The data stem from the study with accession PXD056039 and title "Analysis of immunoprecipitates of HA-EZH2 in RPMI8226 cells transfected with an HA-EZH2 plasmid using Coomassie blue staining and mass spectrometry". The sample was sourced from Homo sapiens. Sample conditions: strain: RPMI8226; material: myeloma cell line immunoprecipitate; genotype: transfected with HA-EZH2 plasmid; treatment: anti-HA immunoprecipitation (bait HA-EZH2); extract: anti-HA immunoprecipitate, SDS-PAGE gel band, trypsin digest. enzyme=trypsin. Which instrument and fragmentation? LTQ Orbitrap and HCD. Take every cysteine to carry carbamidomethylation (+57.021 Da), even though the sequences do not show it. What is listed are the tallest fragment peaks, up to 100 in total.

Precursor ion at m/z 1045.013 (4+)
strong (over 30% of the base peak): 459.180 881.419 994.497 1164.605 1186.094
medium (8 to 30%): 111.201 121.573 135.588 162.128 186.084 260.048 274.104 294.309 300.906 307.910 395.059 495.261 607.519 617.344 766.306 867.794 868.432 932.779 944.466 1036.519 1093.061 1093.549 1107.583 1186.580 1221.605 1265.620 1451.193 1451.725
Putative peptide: DASGQPIFNASAKHWTNFVITENANDAIGILNNSASFNK [60%] or something else [40%]
Fragment annotation:
m/z 274.104: b3
m/z 459.180: b5
m/z 495.261: y4
m/z 881.419: y8
m/z 994.497: y9
m/z 1036.519: b19++
m/z 1093.061: b20++
m/z 1107.583: y10
m/z 1164.605: y11